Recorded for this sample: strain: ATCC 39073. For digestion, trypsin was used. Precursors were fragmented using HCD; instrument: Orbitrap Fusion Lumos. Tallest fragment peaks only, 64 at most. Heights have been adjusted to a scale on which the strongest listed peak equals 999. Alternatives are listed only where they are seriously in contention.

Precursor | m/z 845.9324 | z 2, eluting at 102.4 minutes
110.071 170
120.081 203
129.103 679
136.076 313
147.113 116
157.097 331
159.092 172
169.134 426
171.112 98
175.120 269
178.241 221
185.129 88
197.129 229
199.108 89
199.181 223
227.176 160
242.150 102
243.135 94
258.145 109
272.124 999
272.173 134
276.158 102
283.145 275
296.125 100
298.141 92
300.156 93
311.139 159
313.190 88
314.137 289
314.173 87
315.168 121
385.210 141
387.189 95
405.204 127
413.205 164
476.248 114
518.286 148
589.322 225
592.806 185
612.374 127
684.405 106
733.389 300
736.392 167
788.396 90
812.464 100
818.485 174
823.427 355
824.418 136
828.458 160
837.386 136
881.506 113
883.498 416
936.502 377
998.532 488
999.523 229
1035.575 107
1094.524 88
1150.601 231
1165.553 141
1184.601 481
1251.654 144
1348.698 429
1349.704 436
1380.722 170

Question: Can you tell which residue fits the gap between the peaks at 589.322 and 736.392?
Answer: Here the gap is 147.070, a match for phenylalanine (F) with its residue mass of 147.068.

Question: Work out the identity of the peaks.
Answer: 147.113 -> y1 +K, 276.158 -> y2 +E, 405.204 -> y3 +E, 518.286 -> y4 +L, 589.322 -> y5 +A, 736.392 -> y6 +F, 823.427 -> y7 +S, 936.502 -> y8 +L, 1035.575 -> y9 +V, 1150.601 -> y10 +D, 1251.654 -> y11 +T, 1348.698 -> y12 +P, 157.097 -> b2 +GV, 272.124 -> b3 +D, 258.145 -> y2-H2O, 387.189 -> y3-H2O, 129.103 -> a2, 296.125 -> int PTD-H2O, 314.137 -> int PTD, 314.173 -> int ALE, 413.205 -> int PTDV, 120.081 -> imm F, 1349.704 -> y12 M+1

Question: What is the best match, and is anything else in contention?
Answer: GVDAPTDVLSFALEEK
Assignment confidence: 0.99

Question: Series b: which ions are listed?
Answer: b2 and b3.

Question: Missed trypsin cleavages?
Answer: No site was missed.